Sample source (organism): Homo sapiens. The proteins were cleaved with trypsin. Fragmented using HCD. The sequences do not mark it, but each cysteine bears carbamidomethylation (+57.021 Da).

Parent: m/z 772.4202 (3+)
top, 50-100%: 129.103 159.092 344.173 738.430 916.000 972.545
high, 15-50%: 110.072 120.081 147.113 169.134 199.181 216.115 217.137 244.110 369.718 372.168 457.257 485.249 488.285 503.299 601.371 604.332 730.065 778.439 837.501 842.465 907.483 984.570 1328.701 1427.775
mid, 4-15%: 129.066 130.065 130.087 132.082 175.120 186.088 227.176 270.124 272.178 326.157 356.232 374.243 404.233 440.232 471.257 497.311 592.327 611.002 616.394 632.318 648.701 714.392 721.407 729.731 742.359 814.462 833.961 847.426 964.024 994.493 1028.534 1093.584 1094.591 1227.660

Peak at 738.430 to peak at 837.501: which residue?
Subtraction gives 99.071, which matches the residue mass of valine (V) (99.068).

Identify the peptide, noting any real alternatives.
GAGWLFGAKVTNEFVHINNLK
Estimated confidence: firm

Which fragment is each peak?
y1 147.113; y3 374.243; y4 488.285; y5 601.371; y6 738.430; y6 2+ 369.718; y7 837.501; y8 984.570; y10 1227.660; y11 1328.701; y12 1427.775; y12 2+ 714.392; y13 2+ 778.439; y15 2+ 842.465; y16 2+ 916.000; y17 2+ 972.545; y19 3+ 729.731; b2 129.066; b3 186.088; b4 372.168; b5 485.249; b6 632.318; b19 2+ 1028.534; y1-H2O 129.103; y1-NH3 130.087; y3-H2O 356.232; y4-NH3 471.257; y6-NH3 721.407; y15-NH3 2+ 833.961; y16-NH3 2+ 907.483; y17-NH3 2+ 964.024; a4 344.173; a5 457.257; int. GW-CO 216.115; int. GW 244.110; int. FGAK 404.233; H immonium 110.072; F immonium 120.081; W immonium 159.092; y19 3+ M+1 730.065